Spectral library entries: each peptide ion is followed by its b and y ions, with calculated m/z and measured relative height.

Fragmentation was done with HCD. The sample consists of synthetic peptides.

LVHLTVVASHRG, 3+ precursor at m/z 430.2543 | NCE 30
185.103 / 4.0 (y3++); 213.160 / 12.0 (b2); 228.619 / 17.0 (y4++)
264.138 / 18.0 (y5++); 282.679 / 4.0 (b5++); 313.672 / 18.0 (y6++)
332.213 / 9.0 (b6++); 350.219 / 45.0 (b3); 363.206 / 8.0 (y7++)
369.199 / 10.0 (y3); 413.730 / 11.0 (y8++); 456.231 / 61.0 (y4)
463.303 / 10.0 (b4); 470.272 / 15.0 (y9++); 527.268 / 100.0 (y5)
538.802 / 56.0 (y10++); 564.350 / 33.0 (b5); 626.337 / 49.0 (y6)
663.419 / 23.0 (b6); 725.405 / 14.0 (y7); 762.487 / 4.0 (b7)
826.453 / 45.0 (y8); 939.537 / 15.0 (y9)

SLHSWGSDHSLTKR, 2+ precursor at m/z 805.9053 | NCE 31
175.119 / 19.0 (y1); 303.214 / 4.0 (y2); 338.182 / 54.0 (b3)
404.262 / 6.0 (y3); 425.214 / 28.0 (b4); 500.762 / 2.0 (y9++)
517.346 / 5.0 (y4); 593.802 / 5.0 (y10++); 604.378 / 8.0 (y5)
611.294 / 5.0 (b5); 637.318 / 21.0 (y11++); 668.315 / 3.0 (b6)
705.847 / 100.0 (y12++); 741.437 / 45.0 (y6); 762.389 / 8.0 (y13++)
856.464 / 8.0 (y7); 870.374 / 12.0 (b8); 943.496 / 11.0 (y8)
1000.517 / 56.0 (y9); 1007.433 / 3.0 (b9); 1186.596 / 49.0 (y10)
1207.549 / 4.0 (b11); 1273.628 / 72.0 (y11); 1410.687 / 3.0 (y12)
1436.692 / 8.0 (b13)

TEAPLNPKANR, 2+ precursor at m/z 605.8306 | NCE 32
175.119 / 41.0 (y1); 231.098 / 65.0 (b2); 302.135 / 18.0 (b3)
350.198 / 12.0 (y6++); 360.199 / 8.0 (y3); 399.187 / 6.0 (b4)
455.267 / 100.0 (y8++); 490.785 / 51.0 (y9++); 555.307 / 5.0 (y10++)
585.347 / 82.0 (y5); 699.390 / 38.0 (y6); 812.474 / 20.0 (y7)
909.526 / 86.0 (y8); 980.564 / 35.0 (y9)

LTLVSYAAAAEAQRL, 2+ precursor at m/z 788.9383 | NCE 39
132.102 / 1.0 (y1); 215.139 / 62.0 (b2); 288.203 / 12.0 (y2)
328.223 / 9.0 (b3); 416.262 / 8.0 (y3); 427.292 / 3.0 (b4)
487.299 / 42.0 (y4); 514.324 / 1.0 (b5); 616.341 / 17.0 (y5)
687.378 / 29.0 (y6); 723.391 / 1.0 (b14++); 758.416 / 37.0 (y7)
829.453 / 55.0 (y8); 900.490 / 60.0 (y9); 1063.553 / 41.0 (y10)
1150.585 / 100.0 (y11); 1249.654 / 33.0 (y12); 1362.738 / 8.0 (y13)
1463.785 / 2.0 (y14)

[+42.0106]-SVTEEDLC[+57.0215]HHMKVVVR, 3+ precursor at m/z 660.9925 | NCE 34
175.119 / 45.0 (y1); 229.118 / 19.0 (b2); 274.187 / 10.0 (y2)
330.166 / 18.0 (b3); 373.256 / 22.0 (y3); 434.763 / 19.0 (y7++)
459.209 / 4.0 (b4); 472.324 / 21.0 (y4); 503.292 / 27.0 (y8++)
583.308 / 35.0 (y9++); 588.251 / 3.0 (b5); 600.419 / 25.0 (y5)
639.850 / 54.0 (y10++); 697.363 / 53.0 (y11++); 731.460 / 46.0 (y6)
761.885 / 75.0 (y12++); 826.406 / 60.0 (y13++); 868.519 / 62.0 (y7)
876.930 / 100.0 (y14++); 926.464 / 7.0 (y15++); 1005.577 / 24.0 (y8)
1165.608 / 11.0 (y9)

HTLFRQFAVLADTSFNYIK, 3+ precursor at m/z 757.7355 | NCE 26
147.113 / 18.0 (y1); 239.114 / 32.0 (b2); 260.197 / 11.0 (y2)
352.198 / 2.0 (b3); 392.217 / 2.0 (b6++); 423.260 / 6.0 (y3)
465.751 / 13.0 (b7++); 501.269 / 48.0 (b8++); 537.303 / 11.0 (y4)
550.804 / 100.0 (b9++); 586.303 / 7.0 (y10++); 607.346 / 75.0 (b10++)
642.864 / 47.0 (b11++); 684.372 / 13.0 (y5); 700.378 / 25.0 (b12++)
750.902 / 14.0 (b13++); 771.404 / 17.0 (y6); 794.418 / 9.0 (b14++)
867.952 / 3.0 (b15++); 872.451 / 28.0 (y7); 924.973 / 17.0 (b16++)
960.504 / 6.0 (y16++); 987.478 / 49.0 (y8); 1001.532 / 11.0 (b8)
1006.505 / 17.0 (b17++); 1017.046 / 34.0 (y17++); 1058.515 / 64.0 (y9)
1063.047 / 8.0 (b18++); 1067.570 / 39.0 (y18++); 1100.600 / 16.0 (b9)
1171.599 / 32.0 (y10); 1213.684 / 2.0 (b10); 1270.668 / 11.0 (y11)